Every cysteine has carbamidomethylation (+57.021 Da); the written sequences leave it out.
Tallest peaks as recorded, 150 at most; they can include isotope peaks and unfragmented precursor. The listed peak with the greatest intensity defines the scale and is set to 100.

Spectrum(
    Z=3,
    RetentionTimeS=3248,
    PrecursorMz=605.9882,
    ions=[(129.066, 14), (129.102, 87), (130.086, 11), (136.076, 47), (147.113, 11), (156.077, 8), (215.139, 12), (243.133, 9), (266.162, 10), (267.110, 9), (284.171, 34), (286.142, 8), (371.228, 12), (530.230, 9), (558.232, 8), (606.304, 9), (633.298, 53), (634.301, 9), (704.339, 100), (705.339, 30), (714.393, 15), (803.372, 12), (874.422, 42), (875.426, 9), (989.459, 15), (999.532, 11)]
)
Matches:
- IKEITELDGIAGYEHK (0.99)
PTMs: none | Elemental formula: C81H130N20O27 | Theoretical neutral mass: 1814.9414 Da | Precursor mass error: +0.7 ppm | Bonds covered: 8 of 15 | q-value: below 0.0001 | Protein match: Glutamyl aminopeptidase (pepA, A0AAX1K2Q9) | Location: 8-23 | Protein's organism: Streptococcus mutans | Neutral mass: 1814.943 Da | Order not shown by the fragments: I1-E3, I4-E6, D8-G9, G12-E14
Interpreted peaks: 129.066 (int AG); 129.102 (y1-H2O); 130.086 (y1-NH3); 136.076 (Imm-Y); 147.113 (y1); 215.139 (int IT); 243.133 (int EI); 266.162 (y2-H2O); 267.110 (int EH); 284.171 (y2); 371.228 (b3); 633.298 (y5); 634.301 (y5 13C); 704.339 (y6); 705.339 (y6 13C); 714.393 (b6); 989.459 (y9); 999.532 (b9)

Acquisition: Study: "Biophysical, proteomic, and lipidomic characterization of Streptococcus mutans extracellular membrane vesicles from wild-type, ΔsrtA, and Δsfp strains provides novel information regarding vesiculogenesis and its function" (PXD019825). Source organism: Streptococcus mutans serotype C. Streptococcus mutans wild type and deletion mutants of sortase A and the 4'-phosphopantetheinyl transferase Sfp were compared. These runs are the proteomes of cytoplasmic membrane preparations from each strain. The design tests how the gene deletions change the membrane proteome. Sample details: material: cytoplasmic membrane; medium: Terleckyj defined medium; genotype: srtA deletion. Digestion: trypsin. Spectra from Q Exactive HF.